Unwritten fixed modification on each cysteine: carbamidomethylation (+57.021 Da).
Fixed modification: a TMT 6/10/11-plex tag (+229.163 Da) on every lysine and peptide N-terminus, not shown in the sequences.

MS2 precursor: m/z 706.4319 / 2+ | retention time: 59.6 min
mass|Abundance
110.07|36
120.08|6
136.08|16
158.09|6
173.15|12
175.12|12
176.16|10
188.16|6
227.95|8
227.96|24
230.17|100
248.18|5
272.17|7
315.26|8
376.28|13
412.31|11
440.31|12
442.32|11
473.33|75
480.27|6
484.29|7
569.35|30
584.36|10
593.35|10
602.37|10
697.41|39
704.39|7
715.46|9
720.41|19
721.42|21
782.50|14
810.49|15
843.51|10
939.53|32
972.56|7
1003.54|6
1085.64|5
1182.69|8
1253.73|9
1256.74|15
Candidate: PLEQIEPK, probability 99%
Chemical formula: C59[13C]8H112N12[15N]2O18; Precursor error: +0.3 ppm; Intensity explained: 59%; Source protein: Small ribosomal subunit protein uS9 (RpS16, Q9W237); Location: 40-47; Residues whose order the peaks leave open: none
Peak labels: 376.28 = y1+ | 473.33 = y2+ | 602.37 = y3+ | 715.46 = y4+ | 843.51 = y5+ | 972.56 = y6+ | 1085.64 = y7+ | 440.31 = b2+ | 569.35 = b3+ | 697.41 = b4+ | 810.49 = b5+ | 939.53 = b6+ | 584.36 = y3-H2O+ | 412.31 = a2+ | 782.50 = a5+ | 230.17 = intact tag

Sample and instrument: The sample was sourced from Drosophila melanogaster. Sample details: material: embryos; time: 18-24 h after egg laying; extract: anti-HA immunoprecipitation; mixed conditions: BRWD3-HA IP and Oregon-R control IP, 3 replicates each. Digestion enzyme: trypsin. The spectra come from Orbitrap Fusion, and fragmentation was by HCD.